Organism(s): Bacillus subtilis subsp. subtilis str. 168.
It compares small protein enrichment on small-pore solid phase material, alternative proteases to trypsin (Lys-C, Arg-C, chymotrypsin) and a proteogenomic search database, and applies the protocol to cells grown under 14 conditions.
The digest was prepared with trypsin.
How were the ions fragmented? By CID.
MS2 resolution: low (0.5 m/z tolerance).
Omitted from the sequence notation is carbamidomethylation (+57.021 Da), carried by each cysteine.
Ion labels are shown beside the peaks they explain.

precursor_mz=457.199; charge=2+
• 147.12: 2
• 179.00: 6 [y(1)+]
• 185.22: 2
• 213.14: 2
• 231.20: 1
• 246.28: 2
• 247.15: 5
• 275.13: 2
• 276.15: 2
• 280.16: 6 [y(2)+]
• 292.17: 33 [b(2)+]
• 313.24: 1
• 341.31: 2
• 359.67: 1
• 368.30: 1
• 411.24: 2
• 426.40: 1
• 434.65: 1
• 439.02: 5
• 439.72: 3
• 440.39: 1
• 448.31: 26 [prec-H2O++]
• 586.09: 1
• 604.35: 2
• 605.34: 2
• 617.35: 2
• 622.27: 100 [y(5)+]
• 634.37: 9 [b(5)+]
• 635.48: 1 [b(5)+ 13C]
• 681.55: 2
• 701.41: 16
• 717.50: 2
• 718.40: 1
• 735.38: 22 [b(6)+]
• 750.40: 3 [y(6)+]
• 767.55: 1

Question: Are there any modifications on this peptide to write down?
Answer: Modifications to report: none.

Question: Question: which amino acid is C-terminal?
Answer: Cysteine (C).

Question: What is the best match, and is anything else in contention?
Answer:
1. YKPNMTC (99%)

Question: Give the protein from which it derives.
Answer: Transition state regulatory protein AbrB (abrB, P08874), residues 50 to 56.

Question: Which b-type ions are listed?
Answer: b2, b5 and b6.